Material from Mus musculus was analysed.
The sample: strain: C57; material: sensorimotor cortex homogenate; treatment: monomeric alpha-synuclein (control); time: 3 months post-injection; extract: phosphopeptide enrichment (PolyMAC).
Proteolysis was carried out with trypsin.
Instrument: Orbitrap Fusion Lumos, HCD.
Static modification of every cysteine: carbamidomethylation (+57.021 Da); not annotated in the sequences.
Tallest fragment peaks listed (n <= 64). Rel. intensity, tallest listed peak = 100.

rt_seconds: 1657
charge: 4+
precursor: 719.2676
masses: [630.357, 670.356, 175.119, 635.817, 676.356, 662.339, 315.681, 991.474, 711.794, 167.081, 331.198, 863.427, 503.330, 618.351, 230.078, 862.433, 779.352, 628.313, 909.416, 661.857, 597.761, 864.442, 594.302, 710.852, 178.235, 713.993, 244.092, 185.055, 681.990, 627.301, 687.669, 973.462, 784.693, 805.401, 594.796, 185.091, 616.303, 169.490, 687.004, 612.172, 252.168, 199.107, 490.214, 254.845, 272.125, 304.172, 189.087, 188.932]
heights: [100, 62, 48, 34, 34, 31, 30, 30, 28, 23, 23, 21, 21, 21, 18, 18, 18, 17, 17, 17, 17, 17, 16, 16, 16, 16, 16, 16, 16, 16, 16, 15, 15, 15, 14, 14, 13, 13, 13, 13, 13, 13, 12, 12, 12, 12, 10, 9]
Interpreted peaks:
- y1, 175.119
- b2, 230.078
- y4++, 252.168
- y4, 503.330
- y10-H3PO4++, 594.302
- y5, 618.351
- y7, 862.433
- y8-H2O, 973.462
- y8, 991.474
Candidate peptides:
* NDGVKES(ph)S(ph)ES(ph)TNTT(ph)IEDEDTKVR (prob. 15%)
* NDGVKES(ph)S(ph)EST(ph)NTT(ph)IEDEDTKVR (prob. 10%)
* NDGVKES(ph)SES(ph)T(ph)NTT(ph)IEDEDTKVR (prob. 10%)
* NDGVKESS(ph)ES(ph)T(ph)NTT(ph)IEDEDTKVR (prob. 10%)
Neutral mass: 2873.041 Da